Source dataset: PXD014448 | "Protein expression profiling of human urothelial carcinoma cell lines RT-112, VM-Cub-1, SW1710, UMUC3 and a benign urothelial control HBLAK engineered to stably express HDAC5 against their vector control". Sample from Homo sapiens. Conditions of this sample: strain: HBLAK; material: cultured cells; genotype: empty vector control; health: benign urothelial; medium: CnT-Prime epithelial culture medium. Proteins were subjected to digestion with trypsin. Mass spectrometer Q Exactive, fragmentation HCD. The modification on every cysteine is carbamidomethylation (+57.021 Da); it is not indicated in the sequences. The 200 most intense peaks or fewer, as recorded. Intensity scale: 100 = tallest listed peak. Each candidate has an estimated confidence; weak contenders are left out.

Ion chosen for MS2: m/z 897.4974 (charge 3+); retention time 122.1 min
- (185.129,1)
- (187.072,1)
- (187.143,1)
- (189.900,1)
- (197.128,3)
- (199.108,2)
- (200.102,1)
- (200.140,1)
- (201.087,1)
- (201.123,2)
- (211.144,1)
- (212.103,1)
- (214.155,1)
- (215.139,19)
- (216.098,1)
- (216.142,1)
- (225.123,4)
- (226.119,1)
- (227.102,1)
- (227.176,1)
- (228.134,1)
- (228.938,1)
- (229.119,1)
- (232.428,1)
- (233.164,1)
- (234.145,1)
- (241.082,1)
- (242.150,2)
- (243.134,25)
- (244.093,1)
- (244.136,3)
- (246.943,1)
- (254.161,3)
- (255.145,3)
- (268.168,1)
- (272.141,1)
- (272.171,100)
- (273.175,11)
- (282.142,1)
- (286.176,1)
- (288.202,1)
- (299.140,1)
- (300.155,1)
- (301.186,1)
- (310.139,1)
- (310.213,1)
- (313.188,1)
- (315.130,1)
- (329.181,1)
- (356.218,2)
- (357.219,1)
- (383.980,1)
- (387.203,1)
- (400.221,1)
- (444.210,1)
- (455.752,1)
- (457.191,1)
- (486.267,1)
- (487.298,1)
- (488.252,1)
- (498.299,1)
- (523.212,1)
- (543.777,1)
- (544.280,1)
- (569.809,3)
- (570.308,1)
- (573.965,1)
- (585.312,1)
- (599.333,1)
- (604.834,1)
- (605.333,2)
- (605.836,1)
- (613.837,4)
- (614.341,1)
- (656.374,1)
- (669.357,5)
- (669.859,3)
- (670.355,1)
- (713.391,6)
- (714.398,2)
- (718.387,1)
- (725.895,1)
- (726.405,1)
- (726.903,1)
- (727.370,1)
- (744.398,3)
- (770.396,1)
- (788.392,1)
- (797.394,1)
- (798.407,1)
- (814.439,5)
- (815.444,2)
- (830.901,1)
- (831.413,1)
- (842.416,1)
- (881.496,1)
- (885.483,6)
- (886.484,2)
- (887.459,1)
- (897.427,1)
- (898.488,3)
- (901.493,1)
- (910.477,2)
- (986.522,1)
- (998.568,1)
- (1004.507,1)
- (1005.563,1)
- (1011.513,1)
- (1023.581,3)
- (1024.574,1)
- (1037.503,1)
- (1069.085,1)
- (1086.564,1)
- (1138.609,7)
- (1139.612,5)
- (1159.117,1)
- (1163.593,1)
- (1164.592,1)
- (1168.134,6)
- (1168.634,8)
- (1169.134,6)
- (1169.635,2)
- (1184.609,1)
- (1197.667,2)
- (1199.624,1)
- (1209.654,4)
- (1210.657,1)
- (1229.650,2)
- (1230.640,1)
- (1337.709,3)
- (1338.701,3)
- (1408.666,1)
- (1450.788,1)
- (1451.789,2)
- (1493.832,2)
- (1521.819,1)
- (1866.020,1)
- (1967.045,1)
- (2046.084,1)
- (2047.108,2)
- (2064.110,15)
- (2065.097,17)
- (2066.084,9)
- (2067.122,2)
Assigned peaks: y2 (272.171); y3 (387.203); y4 (486.267); y6 (656.374); y7 (713.391); y8 (814.439); y9 (885.483); y10 (998.568); y12 (1197.667); y12++ (599.333); y20++ (1069.085); y22++ (1168.134); b2 (243.134); b3 (356.218); b13 (1493.832); y2-H2O (254.161); y2-NH3 (255.145); y15-NH3 (1521.819); y22-H2O++ (1159.117); b2-H2O (225.123); a2 (215.139); AL internal (185.129); DA internal (187.072); PT internal (199.108); AQ internal (200.102); EA internal (201.087); LD-CO internal (201.123); IP internal (211.144); QL-CO internal (214.155); TGG internal (216.098); LI internal (227.176); GGI internal (228.134); LD internal (229.119); QL internal (242.150); LAT-H2O internal (268.168); LAT internal (286.176); LDA internal (300.155); AQL internal (313.188); DAQ internal (315.130); TGGI internal (329.181); PTEE internal (457.191); a2 isotope (216.142); b2 isotope (244.136); y2 isotope (273.175); b3 isotope (357.219); y7 isotope (714.398); y8 isotope (815.444); y9 isotope (886.484); y22++ isotope (1168.634); y22++ 2nd isotope (1169.134); y22++ 3rd isotope (1169.635)
Top hit: ELIPTEEALRLLDAQLATGGIVDPR (prob. 90%)
Modifications: none; Monoisotopic mass: 2689.4650 Da; Precursor mass error: +2.0 ppm; Protein: Plectin (PLEC, Q15149); Residues whose order the peaks leave open: E1-L2, P4-T5, E6-D13, A14-Q15, G20-I21, P24-R25